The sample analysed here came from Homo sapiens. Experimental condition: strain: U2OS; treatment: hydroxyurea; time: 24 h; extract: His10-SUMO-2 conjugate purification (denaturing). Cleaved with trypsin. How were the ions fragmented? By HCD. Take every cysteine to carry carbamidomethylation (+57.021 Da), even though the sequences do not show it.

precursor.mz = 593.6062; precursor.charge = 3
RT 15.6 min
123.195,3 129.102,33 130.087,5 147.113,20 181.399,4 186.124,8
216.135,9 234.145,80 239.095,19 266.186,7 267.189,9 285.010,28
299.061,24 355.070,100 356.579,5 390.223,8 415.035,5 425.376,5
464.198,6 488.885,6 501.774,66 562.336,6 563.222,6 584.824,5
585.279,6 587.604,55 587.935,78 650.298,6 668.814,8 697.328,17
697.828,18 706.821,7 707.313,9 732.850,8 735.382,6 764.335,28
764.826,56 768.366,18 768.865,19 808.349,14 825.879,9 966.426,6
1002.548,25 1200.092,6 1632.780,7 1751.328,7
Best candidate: QDAAGHIERHAEDDSK [99%]
Molecular formula: C71H111N25O29; Calculated monoisotopic mass: 1777.7980 Da; Precursor error: -0.7 ppm; Cleavages seen: 8 of 15; Measured neutral mass: 1777.797 Da
Interpreted peaks:
123.195,3[?] 129.102,33[y1-H2O] 130.087,5[y1-NH3] 147.113,20[y1] 181.399,4[?] 186.124,8[?]
216.135,9[y2-H2O] 234.145,80[y2] 239.095,19[?] 266.186,7[?] 267.189,9[?] 285.010,28[?]
299.061,24[?] 355.070,100[?] 356.579,5[?] 390.223,8[?] 415.035,5[?] 425.376,5[?]
464.198,6[y4] 488.885,6[?] 501.774,66[?] 562.336,6[?] 563.222,6[b6-NH3] 584.824,5[?]
585.279,6[b11-NH3^2+] 587.604,55[precursor-H2O^3+] 587.935,78[precursor-NH3^3+] 650.298,6[?] 668.814,8[y11^2+] 697.328,17[y12^2+]
697.828,18[y12^2+ M+1] 706.821,7[b13-H2O^2+] 707.313,9[b13-NH3^2+] 732.850,8[y13^2+] 735.382,6[?] 764.335,28[b14-H2O^2+]
764.826,56[b14-NH3^2+] 768.366,18[y14^2+] 768.865,19[y14^2+ M+1] 808.349,14[b15-NH3^2+] 825.879,9[y15^2+] 966.426,6[?]
1002.548,25[?] 1200.092,6[?] 1632.780,7[?] 1751.328,7[?]